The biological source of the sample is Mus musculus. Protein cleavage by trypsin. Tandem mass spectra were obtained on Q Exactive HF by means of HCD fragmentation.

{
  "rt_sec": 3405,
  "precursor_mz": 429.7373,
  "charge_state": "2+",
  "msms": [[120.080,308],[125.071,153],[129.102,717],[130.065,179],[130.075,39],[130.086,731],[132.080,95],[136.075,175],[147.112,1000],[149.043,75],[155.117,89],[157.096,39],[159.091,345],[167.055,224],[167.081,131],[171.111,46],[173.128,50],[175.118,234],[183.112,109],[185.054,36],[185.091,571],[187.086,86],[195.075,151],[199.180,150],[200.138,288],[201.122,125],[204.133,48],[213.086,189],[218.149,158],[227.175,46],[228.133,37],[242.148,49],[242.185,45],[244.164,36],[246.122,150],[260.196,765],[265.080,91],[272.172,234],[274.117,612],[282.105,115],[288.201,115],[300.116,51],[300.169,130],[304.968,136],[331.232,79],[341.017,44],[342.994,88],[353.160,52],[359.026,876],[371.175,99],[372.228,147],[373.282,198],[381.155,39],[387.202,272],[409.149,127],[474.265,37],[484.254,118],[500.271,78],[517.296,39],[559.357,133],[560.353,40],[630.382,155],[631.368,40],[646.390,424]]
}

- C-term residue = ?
  Residue: lysine (K).

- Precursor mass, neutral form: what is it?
  Applying (m/z − 1.00728) × 2 yields 857.460 Da.

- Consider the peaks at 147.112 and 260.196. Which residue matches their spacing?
  The gap amounts to 113.084; the matching residue is leucine or isoleucine (L/I) at residue mass 113.084.

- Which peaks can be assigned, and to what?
  y1 +K at 147.112, y2 +I at 260.196, y3 +I at 373.282, y4 +W at 559.357, y5 +S at 646.390, y6(2+) +P at 372.228, b2 +DP at 213.086, b3 +S at 300.116, y1-18 at 129.102, y1-17 at 130.086, y2-18 at 242.185, b2-18 at 195.075, b3-18 at 282.105, a2 at 185.091, internal-SWI at 387.202, internal-PSWI at 484.254, imm(W) at 159.091

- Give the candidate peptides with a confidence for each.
  DPSWIIK (99%)

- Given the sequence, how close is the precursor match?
  Using the theoretical m/z of 429.7396, one obtains an error of -5.4 ppm.

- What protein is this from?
  Presequence protease, mitochondrial (Pitrm1, Q8K411), residues 1030 to 1036.